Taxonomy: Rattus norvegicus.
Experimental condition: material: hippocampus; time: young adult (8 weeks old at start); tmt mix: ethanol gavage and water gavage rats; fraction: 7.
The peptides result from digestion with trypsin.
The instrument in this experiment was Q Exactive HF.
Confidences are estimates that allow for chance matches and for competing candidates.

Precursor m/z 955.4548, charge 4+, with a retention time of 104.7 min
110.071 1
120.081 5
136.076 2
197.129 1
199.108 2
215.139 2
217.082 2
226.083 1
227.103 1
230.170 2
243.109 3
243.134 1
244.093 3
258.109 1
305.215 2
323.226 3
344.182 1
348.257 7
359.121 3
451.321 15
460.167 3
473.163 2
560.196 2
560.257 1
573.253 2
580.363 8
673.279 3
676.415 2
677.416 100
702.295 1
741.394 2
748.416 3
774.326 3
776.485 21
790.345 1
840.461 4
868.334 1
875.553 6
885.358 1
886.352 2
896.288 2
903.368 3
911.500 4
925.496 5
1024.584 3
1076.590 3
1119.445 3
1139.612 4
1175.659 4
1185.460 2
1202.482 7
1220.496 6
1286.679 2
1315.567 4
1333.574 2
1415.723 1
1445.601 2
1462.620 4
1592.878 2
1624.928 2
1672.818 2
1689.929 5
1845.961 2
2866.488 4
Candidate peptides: {"NQDDSLTETDTLEITDQDMFGDASTSLVVPEK[TMTpro]": "fairly high"}
Modifications: a TMTpro tag on K32; Mass error: +0.0 ppm; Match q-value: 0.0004; Neutral mass: 3817.790 Da; Order taken from the database: N1-Q2, T9-D10, I14-L27
Fragment annotation:
110.071 1 ?
120.081 5 immonium F
136.076 2 ?
197.129 1 int VP
199.108 2 int PE-CO
215.139 2 int LT
217.082 2 int TD
226.083 1 b2-NH3
227.103 1 int PE
230.170 2 ?
243.109 3 b2
243.134 1 int LE
244.093 3 int QD
258.109 1 ?
305.215 2 cleaved tag
323.226 3 ?
344.182 1 int LTE
348.257 7 ?
359.121 3 int QDD
451.321 15 y1
460.167 3 int TDQD
473.163 2 b4
560.196 2 b5
560.257 1 ?
573.253 2 ?
580.363 8 y2
673.279 3 b6
676.415 2 ?
677.416 100 y3
702.295 1 ?
741.394 2 ?
748.416 3 ?
774.326 3 b7
776.485 21 y4
790.345 1 ?
840.461 4 ?
868.334 1 ?
875.553 6 y5
885.358 1 b8-H2O
886.352 2 b8-NH3
896.288 2 ?
903.368 3 b8
911.500 4 ?
925.496 5 ?
1024.584 3 ?
1076.590 3 ?
1119.445 3 b10
1139.612 4 ?
1175.659 4 ?
1185.460 2 ?
1202.482 7 b11-H2O
1220.496 6 b11
1286.679 2 ?
1315.567 4 b12-H2O
1333.574 2 b12
1415.723 1 ?
1445.601 2 b13-NH3
1462.620 4 b13
1592.878 2 ?
1624.928 2 ?
1672.818 2 ?
1689.929 5 ?
1845.961 2 ?
2866.488 4 ?